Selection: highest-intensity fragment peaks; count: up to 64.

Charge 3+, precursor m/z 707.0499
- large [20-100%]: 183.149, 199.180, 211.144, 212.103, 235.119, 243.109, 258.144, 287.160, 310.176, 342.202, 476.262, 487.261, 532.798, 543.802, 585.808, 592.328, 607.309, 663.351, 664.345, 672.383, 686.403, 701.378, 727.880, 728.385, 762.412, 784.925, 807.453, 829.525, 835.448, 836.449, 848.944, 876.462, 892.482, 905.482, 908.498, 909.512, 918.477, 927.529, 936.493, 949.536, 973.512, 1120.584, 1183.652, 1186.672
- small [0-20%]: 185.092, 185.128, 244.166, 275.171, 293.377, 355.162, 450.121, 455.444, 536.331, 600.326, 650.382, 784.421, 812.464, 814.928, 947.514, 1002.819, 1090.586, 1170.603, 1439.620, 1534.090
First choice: RGYVPVYTPHIGNIELYK
Estimated confidence: 99%
Other contenders: -
Chemical formula: C100H151N25O26; Calculated monoisotopic mass: 2118.1262 Da; Precursor error: +0.8 ppm; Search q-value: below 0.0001; Protein: Threonine--tRNA ligase (thrS, Q8KAN0); Protein's organism: Chlorobaculum tepidum
Peak annotations:
310.18: y2
836.45: y7
949.54: y8
543.80: y9++
1183.65: y10
592.33: y10++
476.26: b4
287.16: b5++
672.38: b6
835.45: b7
936.49: b8
1170.60: b10
585.81: b10++
727.88: b13++
784.42: b14++
848.94: b15++
905.48: b16++
762.41: y6-NH3
973.51: y17-NH3++
918.48: b8-H2O
807.45: a7
908.50: a8
701.38: p-NH3+++
235.12: int. PH
728.39: b13++ iso1
784.93: b14++ iso1

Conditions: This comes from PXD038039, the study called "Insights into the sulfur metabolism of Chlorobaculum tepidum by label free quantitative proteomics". The sample was taken from Chlorobaculum tepidum TLS. Conditions of this sample: material: whole cell lysate; time: 40 hours post incubation. The digest was prepared with trypsin. Fragmentation type: HCD.